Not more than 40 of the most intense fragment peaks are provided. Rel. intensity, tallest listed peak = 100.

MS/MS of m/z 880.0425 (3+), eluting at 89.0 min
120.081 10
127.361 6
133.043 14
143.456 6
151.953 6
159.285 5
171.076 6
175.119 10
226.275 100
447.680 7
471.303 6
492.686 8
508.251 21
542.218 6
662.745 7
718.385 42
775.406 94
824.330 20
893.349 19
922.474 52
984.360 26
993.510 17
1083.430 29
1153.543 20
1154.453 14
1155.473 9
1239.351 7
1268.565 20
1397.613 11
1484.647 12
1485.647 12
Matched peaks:
* 175.119 = y1
* 508.251 = y4
* 718.385 = y6
* 775.406 = y7
* 922.474 = y8
* 993.510 = y9
* 1153.543 = y10
* 1268.565 = y11
* 1397.613 = y12
* 1484.647 = y13
* 824.330 = b8
* 984.360 = b9
* 492.686 = b9++
* 1083.430 = b10
* 542.218 = b10++
* 1154.453 = b11
* 120.081 = imm F
* 133.043 = imm C(cam)
* 1485.647 = y13 iso1
Top hit: AGAHGDEWC[Carbamidomethyl]VASEDC[Carbamidomethyl]AFGPIGFER 99%
Mods: carbamidomethylation on C9 and carbamidomethylation on C15; Chemical formula: C113H160N32O38S2; Precursor error: +1.7 ppm; Matched intensity: 70%; Backbone bonds with an ion: 13 of 23; Observed mass: 2637.106 Da

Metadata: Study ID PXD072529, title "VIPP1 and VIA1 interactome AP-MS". The study's record names Synechocystis sp. PCC 6803 and Chlamydomonas reinhardtii. Sample details: extract: co-immunoprecipitation eluate, in-gel trypsin digest. The digestion used trypsin. The spectra were recorded with HCD fragmentation.